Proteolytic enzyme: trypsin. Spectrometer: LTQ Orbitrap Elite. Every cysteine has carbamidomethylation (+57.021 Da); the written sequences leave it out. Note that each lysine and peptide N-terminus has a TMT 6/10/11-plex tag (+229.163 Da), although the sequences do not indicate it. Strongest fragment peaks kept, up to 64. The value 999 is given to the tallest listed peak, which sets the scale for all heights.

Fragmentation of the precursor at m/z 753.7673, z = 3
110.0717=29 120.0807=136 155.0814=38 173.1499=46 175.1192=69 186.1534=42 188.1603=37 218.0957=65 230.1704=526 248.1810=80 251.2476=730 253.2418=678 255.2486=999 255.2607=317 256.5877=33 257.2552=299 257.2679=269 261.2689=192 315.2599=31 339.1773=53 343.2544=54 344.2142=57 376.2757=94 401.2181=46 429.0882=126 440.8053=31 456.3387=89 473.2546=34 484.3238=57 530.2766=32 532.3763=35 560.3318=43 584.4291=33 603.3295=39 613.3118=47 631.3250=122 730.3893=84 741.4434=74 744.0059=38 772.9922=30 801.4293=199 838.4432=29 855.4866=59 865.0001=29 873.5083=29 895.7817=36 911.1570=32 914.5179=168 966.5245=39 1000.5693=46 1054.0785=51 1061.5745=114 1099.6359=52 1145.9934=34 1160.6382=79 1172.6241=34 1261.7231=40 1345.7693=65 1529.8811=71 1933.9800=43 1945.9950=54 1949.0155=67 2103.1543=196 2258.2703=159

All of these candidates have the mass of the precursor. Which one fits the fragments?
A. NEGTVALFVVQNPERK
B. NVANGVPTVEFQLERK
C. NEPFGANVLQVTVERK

A; NEGTVALFVVQNPERK. Matches among the b and y ions: 15 for A, 4 for B and 4 for C.

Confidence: 99%
Annotated peaks: imm. F at 120.0807; intact tag at 230.1704; b1 at 344.2142; y1 at 376.2757; b2 at 473.2546; b3 at 530.2766; y2 at 532.3763; a4 at 603.3295; b4-H2O at 613.3118; b4 at 631.3250; b5 at 730.3893; y4-NH3 at 741.4434; b6 at 801.4293; y5-NH3 at 855.4866; b7 at 914.5179; y6 at 1000.5693; b8 at 1061.5745; y7 at 1099.6359; b9 at 1160.6382; y9 at 1345.7693; y11 at 1529.8811